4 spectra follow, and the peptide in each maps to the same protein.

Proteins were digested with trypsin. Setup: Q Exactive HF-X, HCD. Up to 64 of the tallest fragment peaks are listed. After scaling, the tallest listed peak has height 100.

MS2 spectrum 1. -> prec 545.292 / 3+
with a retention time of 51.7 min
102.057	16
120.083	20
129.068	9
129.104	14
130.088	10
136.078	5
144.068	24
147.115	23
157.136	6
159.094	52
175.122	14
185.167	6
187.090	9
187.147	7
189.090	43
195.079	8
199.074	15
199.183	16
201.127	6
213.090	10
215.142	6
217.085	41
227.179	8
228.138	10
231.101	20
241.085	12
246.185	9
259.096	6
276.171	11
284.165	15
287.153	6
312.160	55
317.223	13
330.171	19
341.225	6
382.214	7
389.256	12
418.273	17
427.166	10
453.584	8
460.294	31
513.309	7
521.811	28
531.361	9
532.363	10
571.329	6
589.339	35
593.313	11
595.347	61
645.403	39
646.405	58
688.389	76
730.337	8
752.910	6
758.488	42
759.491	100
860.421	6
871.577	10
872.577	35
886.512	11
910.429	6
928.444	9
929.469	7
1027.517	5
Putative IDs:
- EEWFRPTVEALTR - firm
Annotated peaks: a1 (102.057) | Imm-F (120.083) | Imm-W (159.094) | y1 (175.122) | a2 (231.101) | b2-18 (241.085) | b2 (259.096) | y2 (276.171) | internal-TVE-18 (312.160) | internal-TVE (330.171) | y3 (389.256) | b3-18 (427.166) | y4 (460.294) | y9^2 (521.811) | y5-18 (571.329) | y5 (589.339) | y10^2 (595.347) | y11^2 (688.389) | b5-18 (730.337) | y12^2 (752.910) | y8 (886.512) | b7-18 (928.444) | b8-18 (1027.517)

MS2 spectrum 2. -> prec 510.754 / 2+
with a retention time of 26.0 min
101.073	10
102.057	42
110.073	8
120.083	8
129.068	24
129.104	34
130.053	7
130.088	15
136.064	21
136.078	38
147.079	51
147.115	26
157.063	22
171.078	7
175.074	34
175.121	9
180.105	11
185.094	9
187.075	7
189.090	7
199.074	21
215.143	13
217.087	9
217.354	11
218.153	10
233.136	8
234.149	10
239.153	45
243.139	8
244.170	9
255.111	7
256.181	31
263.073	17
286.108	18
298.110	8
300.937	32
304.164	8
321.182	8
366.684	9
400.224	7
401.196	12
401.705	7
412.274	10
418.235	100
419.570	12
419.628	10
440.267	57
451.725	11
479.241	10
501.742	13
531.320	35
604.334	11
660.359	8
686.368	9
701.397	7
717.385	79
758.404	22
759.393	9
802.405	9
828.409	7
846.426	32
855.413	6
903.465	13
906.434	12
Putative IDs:
- SSEGELPSSK - firm
Annotated peaks: Imm-E (102.057) | y1-18 (129.104) | y1-17 (130.088) | a2 (147.079) | y1 (147.115) | b2-18 (157.063) | b2 (175.074) | internal-PS (185.094) | internal-EG (187.075) | internal-SE-28 (189.090) | internal-SE-18 (199.074) | internal-EL-28 (215.143) | internal-SE (217.087) | y2 (234.149) | internal-EL (243.139) | b3-18 (286.108) | y3 (321.182) | y4-18 (400.224) | y4 (418.235) | parent-18^2 (501.742) | y5 (531.320) | y6 (660.359) | y7 (717.385) | y8-18 (828.409) | y8 (846.426)

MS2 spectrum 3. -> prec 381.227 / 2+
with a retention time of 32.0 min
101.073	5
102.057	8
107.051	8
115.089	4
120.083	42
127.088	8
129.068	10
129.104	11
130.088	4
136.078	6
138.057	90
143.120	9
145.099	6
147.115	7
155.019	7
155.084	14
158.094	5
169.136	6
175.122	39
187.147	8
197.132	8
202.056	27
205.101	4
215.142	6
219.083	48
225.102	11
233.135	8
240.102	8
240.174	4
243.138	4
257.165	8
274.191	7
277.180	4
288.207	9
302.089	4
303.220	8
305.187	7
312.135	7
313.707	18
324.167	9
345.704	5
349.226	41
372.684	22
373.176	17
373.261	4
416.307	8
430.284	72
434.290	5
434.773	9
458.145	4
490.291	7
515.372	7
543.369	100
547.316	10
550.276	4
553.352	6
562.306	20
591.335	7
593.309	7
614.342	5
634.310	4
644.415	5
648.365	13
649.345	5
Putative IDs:
- AM[Oxidation]IGVVR - firm
Annotated peaks: b2-64 (155.084) | y1-17 (158.094) | y1 (175.122) | b2 (219.083) | y2-17 (257.165) | y2 (274.191) | y6-64^2 (313.707) | y6^2 (345.704) | parent-64^2 (349.226) | y3 (373.261) | y4 (430.284) | y5 (543.369)

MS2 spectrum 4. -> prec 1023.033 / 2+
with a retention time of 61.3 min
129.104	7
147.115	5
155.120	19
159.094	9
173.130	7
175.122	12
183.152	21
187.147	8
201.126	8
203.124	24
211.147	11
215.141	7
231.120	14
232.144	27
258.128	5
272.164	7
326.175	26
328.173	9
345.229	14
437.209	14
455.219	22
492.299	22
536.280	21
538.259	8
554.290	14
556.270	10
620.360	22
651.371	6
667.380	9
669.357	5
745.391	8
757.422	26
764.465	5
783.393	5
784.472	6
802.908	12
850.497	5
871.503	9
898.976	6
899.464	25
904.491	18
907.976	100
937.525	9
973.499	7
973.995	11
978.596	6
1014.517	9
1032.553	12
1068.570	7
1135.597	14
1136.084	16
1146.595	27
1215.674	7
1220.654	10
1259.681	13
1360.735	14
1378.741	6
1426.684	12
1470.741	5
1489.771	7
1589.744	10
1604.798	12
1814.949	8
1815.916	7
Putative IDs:
- VMPIDETLNQFHQFLGR - firm
Annotated peaks: y1 (175.122) | internal-PI-28 (183.152) | internal-TL-28 (187.147) | a2 (203.124) | internal-PI (211.147) | internal-TL (215.141) | b2 (231.120) | y2 (232.144) | internal-PID (326.175) | b3 (328.173) | y3 (345.229) | internal-PIDE (455.219) | y4 (492.299) | internal-PIDET (556.270) | y5 (620.360) | internal-PIDETL (669.357) | y12^2 (745.391) | y6 (757.422) | y13^2 (802.908) | y15-18^2 (898.976) | b8 (899.464) | y7 (904.491) | y15^2 (907.976) | y16^2 (973.499) | y16^2 isotope (973.995) | parent-17^2 (1014.517) | y8 (1032.553) | y9 (1146.595) | y10 (1259.681) | y11 (1360.735) | y12 (1489.771) | y13 (1604.798) | y15 (1814.949)
Apparently also in the isolation window: TVAWYDNEMSYTAQLVR/2 at m/z 1024.00, with b2 (201.126) | b3 (272.164) | y8 (937.525) | y9 (1068.570) | y12 (1426.684) | y13 (1589.744)

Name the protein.
Glycine--tRNA ligase beta subunit (glyS, A0A1D2LCX4, Brochothrix thermosphacta).

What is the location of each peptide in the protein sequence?
SSEGELPSSK (437-446), AMIGVVR (482-488), VMPIDETLNQFHQFLGR (517-533), EEWFRPTVEALTR (576-588).

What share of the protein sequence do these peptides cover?
They cover 47 of 688 residues (7%).